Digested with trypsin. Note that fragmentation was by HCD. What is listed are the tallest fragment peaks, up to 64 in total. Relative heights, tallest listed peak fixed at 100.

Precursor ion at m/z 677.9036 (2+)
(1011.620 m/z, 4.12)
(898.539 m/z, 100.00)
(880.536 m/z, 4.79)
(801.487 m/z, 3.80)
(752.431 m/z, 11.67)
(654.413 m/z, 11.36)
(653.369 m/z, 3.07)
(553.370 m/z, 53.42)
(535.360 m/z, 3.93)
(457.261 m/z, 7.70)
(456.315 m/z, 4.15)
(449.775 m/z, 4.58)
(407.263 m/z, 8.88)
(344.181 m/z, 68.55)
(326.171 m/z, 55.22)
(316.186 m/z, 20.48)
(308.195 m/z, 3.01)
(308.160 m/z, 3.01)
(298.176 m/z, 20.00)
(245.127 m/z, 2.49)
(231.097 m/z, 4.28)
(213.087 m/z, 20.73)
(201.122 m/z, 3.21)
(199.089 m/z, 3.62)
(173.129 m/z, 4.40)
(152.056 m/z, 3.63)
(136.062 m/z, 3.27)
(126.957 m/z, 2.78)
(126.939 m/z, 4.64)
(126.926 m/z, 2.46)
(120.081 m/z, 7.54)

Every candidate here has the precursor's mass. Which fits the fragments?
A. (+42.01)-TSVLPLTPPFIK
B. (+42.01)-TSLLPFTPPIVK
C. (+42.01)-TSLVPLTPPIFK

Answer: B
Matches (b and y ions) = 2 for A, 10 for B and 4 for C.

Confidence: secure
Matched peaks:
| m/z | ion |
|---|---|
| 120.081 | F immonium |
| 173.129 | internal-SL-CO |
| 201.122 | internal-SL |
| 213.087 | b2-H2O+ |
| 231.097 | b2+ |
| 245.127 | internal-PF |
| 308.195 | internal-PPI |
| 316.186 | a3+ |
| 326.171 | b3-H2O+ |
| 344.181 | b3+ |
| 407.263 | internal-PPIV |
| 449.775 | y8++ |
| 456.315 | y4+ |
| 457.261 | b4+ |
| 553.370 | y5+ |
| 653.369 | internal-PFTPPI |
| 654.413 | y6+ |
| 801.487 | y7+ |
| 880.536 | y8-H2O+ |
| 898.539 | y8+ |
| 1011.620 | y9+ |